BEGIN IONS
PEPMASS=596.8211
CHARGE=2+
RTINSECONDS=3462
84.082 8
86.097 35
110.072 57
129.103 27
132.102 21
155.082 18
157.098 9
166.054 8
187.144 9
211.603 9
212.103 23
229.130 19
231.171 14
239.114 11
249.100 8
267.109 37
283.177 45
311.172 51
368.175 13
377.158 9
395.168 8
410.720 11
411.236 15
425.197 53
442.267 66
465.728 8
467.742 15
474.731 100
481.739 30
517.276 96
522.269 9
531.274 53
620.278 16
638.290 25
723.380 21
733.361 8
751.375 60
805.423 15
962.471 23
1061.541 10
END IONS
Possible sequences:
1. HEQKDIPGGVL - secure, 99%
Modifications: none | Chemical formula: C52H85N15O17 | Mass error: +2.4 ppm | Bonds covered: 6 of 10 | Observed mass: 1191.628 Da
Annotated peaks:
ion	m/z
y5	442.267
b6	751.375
immonium H	110.072
b10 2+	531.274
int PGGV	311.172
b2	267.109
immonium L/I	86.097
b9 2+	481.739
int GV-CO	129.103
b5	638.290
int PGG	212.103
b9	962.471
a6	723.380
y1	132.102
int PG	155.082
b5-H2O	620.278
y2	231.171
a2	239.114
b10	1061.541
int GV	157.098
b3-H2O	377.158
b10-H2O 2+	522.269
b6-H2O	733.361
b3	395.168
immonium K-NH3	84.082
b2-H2O	249.100

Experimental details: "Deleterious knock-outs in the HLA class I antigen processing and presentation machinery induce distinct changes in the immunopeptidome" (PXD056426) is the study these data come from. Taxonomy: Homo sapiens. Sample conditions: strain: HAP1; material: cultured cells; extract: HLA class I immunopeptides (W6/32 immunoprecipitation). Measurement was carried out with no protease digestion. Acquired on Q Exactive HF with HCD.